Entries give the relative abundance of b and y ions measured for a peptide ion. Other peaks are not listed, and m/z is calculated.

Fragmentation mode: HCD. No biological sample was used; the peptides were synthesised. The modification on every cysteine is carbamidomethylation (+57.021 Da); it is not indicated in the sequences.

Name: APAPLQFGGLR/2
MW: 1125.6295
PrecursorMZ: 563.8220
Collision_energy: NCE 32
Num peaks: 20
169.0972 48 b2
175.1190 2 y1
240.1343 19 b3
337.1870 2 b4
345.2245 1 y3
395.7321 1 y7++
402.2459 10 y4
444.2585 66 y8++
450.2711 1 b5
479.7771 12 y9++
528.3035 17 y10++
549.3143 22 y5
578.3297 1 b6
677.3729 35 y6
725.3981 1 b7
790.4570 19 y7
839.4410 1 b9
887.5098 100 y8
958.5469 42 y9
1055.5996 4 y10

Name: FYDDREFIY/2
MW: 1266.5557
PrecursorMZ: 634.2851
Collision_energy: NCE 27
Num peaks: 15
182.0812 60 y1
295.1652 15 y2
311.1390 10 b2
413.6719 2 b6++
426.1660 3 b3
487.2061 13 b7++
543.7482 6 b8++
697.2940 4 b5
727.3774 4 y5
826.3366 16 b6
842.4043 14 y6
957.4312 90 y7
973.4050 100 b7
1086.4891 68 b8
1120.4945 27 y8

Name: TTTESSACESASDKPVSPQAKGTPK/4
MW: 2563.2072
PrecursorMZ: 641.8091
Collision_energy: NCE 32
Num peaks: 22
203.1026 100 b2
244.1656 19 y2
413.7427 26 y8++
457.2587 5 y9++
533.2897 6 y16+++
555.3193 14 y11++
619.3668 22 y12++
629.6474 17 y18+++
653.3264 20 y19+++
682.3371 12 y20+++
711.3478 27 y21+++
720.3963 24 y14++
754.3620 14 y22+++
799.4308 65 y16++
826.4781 26 y8
863.9521 28 y17++
913.5101 19 y9
943.9675 53 y18++
979.4860 14 y19++
1023.0020 20 y20++
1066.5181 45 y21++
1109.6313 33 y11

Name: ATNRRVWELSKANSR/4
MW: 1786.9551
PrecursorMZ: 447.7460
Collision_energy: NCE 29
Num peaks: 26
173.0921 4 b2
175.1190 21 y1
224.1192 11 y4++
262.1510 21 y2
288.1666 13 y5++
300.1722 7 b5++
331.6826 8 y6++
349.7065 2 b6++
376.1939 84 y3
388.2247 15 y7++
442.7461 13 b7++
443.2361 92 b4
449.2494 5 y11+++
452.7460 5 y8++
471.5967 36 b12+++
501.2831 2 y12+++
507.2674 100 b8++
509.6111 2 b13+++
545.7856 7 y9++
563.8094 48 b9++
575.3260 17 y5
599.3372 7 b5
607.3254 98 b10++
662.3580 13 y6
671.3729 47 b11++
706.8915 2 b12++

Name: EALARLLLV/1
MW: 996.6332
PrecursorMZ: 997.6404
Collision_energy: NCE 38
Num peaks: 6
201.0870 66 b2
314.1711 72 b3
541.3093 100 b5
767.4774 25 b7
868.5978 59 y8
880.5615 37 b8

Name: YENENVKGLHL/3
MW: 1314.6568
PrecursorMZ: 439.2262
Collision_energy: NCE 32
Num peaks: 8
132.1019 100 y1
269.1608 68 y2
439.2664 79 y4
512.2827 35 y9++
567.3613 38 y5
576.8040 30 y10++
666.4297 20 y6
780.4727 17 y7

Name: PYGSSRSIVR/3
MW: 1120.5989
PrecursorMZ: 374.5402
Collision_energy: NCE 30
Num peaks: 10
175.1190 20 y1
261.1234 1 b2
274.1874 1 y2
315.7059 1 y5++
359.2219 2 y6++
387.2714 1 y3
402.7379 2 y7++
431.2487 47 y8++
474.3035 6 y4
512.7803 100 y9++

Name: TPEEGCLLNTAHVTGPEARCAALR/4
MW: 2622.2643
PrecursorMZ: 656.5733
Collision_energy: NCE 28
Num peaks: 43
175.1190 11 y1
199.1077 46 b2
328.1503 22 b3
409.2267 80 y7++
430.2773 2 y4
457.1929 21 b4
479.9175 36 y13+++
503.5965 6 y14+++
514.2144 2 b5
522.2744 5 y9++
537.2791 8 y15+++
550.7851 21 y10++
575.2934 26 y16+++
590.3079 5 y5
601.3090 100 y11++
612.9881 32 y17+++
650.6828 34 y18+++
650.8431 78 y12++
662.3035 20 b12++
674.2450 8 b6
704.0263 19 y19+++
711.8377 8 b13++
719.3726 98 y13++
723.0335 84 y20+++
754.8912 38 y14++
762.3616 4 b14++
766.0477 56 y21+++
779.3635 2 b22+++
787.3291 15 b7
805.4150 29 y15++
809.0619 51 y22+++
817.0582 2 b23+++
841.4128 18 y23+++
862.4365 63 y16++
900.4131 7 b8
903.9200 7 b17++
918.9785 30 y17++
975.5205 15 y18++
1014.4561 2 b9
1084.0466 5 y20++
1097.5044 4 b20++
1168.5415 4 b22++
1186.5409 4 b11